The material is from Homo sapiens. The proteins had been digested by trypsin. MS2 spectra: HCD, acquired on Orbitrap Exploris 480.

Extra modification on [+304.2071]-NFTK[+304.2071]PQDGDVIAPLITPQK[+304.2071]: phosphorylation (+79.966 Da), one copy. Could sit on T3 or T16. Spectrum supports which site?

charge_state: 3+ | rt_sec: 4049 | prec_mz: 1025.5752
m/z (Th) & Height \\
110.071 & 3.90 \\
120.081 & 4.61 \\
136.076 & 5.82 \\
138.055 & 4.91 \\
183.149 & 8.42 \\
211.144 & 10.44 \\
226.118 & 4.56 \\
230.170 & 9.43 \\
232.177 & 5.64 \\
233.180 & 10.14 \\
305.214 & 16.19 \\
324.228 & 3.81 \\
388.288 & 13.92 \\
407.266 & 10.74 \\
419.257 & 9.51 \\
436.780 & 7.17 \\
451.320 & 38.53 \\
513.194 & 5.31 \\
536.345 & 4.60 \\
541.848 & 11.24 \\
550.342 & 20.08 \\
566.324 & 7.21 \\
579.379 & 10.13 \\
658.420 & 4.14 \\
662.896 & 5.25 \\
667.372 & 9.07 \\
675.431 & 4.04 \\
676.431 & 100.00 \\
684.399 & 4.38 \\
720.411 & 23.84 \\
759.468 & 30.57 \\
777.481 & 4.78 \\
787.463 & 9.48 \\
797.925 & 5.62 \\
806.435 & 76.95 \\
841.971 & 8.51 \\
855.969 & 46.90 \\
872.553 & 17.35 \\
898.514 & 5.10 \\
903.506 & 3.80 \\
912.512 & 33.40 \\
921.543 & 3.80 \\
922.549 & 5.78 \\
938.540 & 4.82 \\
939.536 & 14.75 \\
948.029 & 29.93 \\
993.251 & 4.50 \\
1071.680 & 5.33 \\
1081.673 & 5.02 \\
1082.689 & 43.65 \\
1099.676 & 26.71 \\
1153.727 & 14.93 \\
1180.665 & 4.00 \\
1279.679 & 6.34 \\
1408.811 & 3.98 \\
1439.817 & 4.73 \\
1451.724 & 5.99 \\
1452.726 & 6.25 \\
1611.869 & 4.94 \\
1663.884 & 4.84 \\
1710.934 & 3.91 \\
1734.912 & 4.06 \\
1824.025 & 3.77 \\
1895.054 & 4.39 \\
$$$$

On the basis of b9²⁺ at 806.435, b10²⁺ at 855.969 and b11²⁺ at 912.512, the site that fits is T16, not T3. The modified site is T16, giving [+304.2071]-NFTK[+304.2071]PQDGDVIAPLIT[+79.9663]PQK[+304.2071].

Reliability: 99%
Annotated peaks: immonium F 120.081, internal PL-CO 183.149, internal PL 211.144, internal PQ 226.118, cleaved tag 305.214, internal PLI 324.228, b1 419.257, y5-H3PO4²⁺ 436.780, y1 451.320, internal PQDGD 513.194, y7-H3PO4²⁺ 541.848, b4²⁺ 550.342, b2 566.324, y2 579.379, y3-H2O 658.420, b6²⁺ 662.896, b3 667.372, y3 676.431, b7²⁺ 720.411, y4-H3PO4 759.468, b9-NH3²⁺ 797.925, b9²⁺ 806.435, b10²⁺ 855.969, y5-H3PO4 872.553, b11-H2O²⁺ 903.506, b11²⁺ 912.512, y15-H3PO4²⁺ 939.536, b12²⁺ 948.029, a4 1071.680, b4-H2O 1081.673, y7-H3PO4 1082.689, b4 1099.676, y8-H3PO4 1153.727, y7 1180.665, b7 1439.817, b9 1611.869, b10 1710.934, b11 1824.025, b12 1895.054